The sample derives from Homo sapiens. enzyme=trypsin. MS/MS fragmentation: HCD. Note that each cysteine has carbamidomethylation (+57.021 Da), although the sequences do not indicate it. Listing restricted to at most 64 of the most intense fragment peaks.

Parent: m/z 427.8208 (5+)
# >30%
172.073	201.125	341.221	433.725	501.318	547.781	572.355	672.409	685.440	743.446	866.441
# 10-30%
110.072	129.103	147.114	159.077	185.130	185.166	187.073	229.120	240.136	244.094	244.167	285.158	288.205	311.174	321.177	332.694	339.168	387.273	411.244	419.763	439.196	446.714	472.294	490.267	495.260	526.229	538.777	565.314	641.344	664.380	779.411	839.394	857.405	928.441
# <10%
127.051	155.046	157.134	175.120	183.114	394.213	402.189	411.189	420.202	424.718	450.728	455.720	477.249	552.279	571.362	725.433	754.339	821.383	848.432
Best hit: EKGPTTGEGALDLSDVHSPPK
Match probability: 99%
Molecular formula: C91H147N25O34; Matched intensity: 37%; Cleavages seen: 11 of 20; From protein: Centrosomal protein 43 (CEP43, O95684); Measured neutral mass: 2134.068 Da; Order taken from the database: E1-G9, H17-S18
Peak labels:
- 341.221: y3
- 433.725: y8++
- 866.441: y8
- 547.781: y10++
- 490.267: y9++
- 240.136: b2-H2O
- 244.167: y2
- 857.405: b9
- 129.103: y1-H2O
- 565.314: y5
- 779.411: y7
- 332.694: y6++
- 244.094: internal GEG
- 664.380: y6
- 839.394: b9-H2O
- 538.777: y10-H2O++
- 110.072: H immonium
- 495.260: b5-H2O
- 439.196: internal SDVH
- 147.114: y1
- 928.441: b10
- 455.720: b10-H2O++
- 848.432: y8-H2O
- 424.718: y8-H2O++
- 394.213: b4-H2O
- 420.202: b9-H2O++